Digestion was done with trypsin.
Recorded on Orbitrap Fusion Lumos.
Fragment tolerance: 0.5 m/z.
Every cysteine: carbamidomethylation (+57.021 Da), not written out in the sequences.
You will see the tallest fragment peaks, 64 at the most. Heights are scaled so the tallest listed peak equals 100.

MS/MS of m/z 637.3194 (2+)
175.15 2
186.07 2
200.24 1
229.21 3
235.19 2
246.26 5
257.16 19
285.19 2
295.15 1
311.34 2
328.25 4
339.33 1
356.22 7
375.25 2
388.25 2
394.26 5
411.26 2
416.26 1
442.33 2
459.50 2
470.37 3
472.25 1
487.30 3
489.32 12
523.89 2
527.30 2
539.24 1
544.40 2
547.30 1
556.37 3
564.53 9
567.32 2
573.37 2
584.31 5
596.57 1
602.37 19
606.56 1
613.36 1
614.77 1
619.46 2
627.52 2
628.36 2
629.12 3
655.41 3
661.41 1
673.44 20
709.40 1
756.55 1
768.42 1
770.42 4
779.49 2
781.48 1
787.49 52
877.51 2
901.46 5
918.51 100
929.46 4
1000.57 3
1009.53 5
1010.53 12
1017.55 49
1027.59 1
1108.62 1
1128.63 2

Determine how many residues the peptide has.
Number of residues: 12.

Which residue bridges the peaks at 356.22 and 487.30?
That is a gap of 131.08, so it matches methionine (M) (residue mass 131.04).

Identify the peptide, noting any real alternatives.
- AGQVMNALNEAR [near certain]

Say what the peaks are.
| m/z | ion |
|---|---|
| 246.26 | y2 |
| 257.16 | b3 |
| 328.25 | a4 |
| 356.22 | b4 |
| 375.25 | y3 |
| 394.26 | y7²⁺ |
| 470.37 | b5-NH3 |
| 487.30 | b5 |
| 489.32 | y4 |
| 564.53 | y10-H2O²⁺ |
| 602.37 | y5 |
| 628.36 | prec-H2O²⁺ |
| 673.44 | y6 |
| 770.42 | y7-NH3 |
| 787.49 | y7 |
| 901.46 | y8-NH3 |
| 918.51 | y8 |
| 1010.53 | b10-H2O |
| 1017.55 | y9 |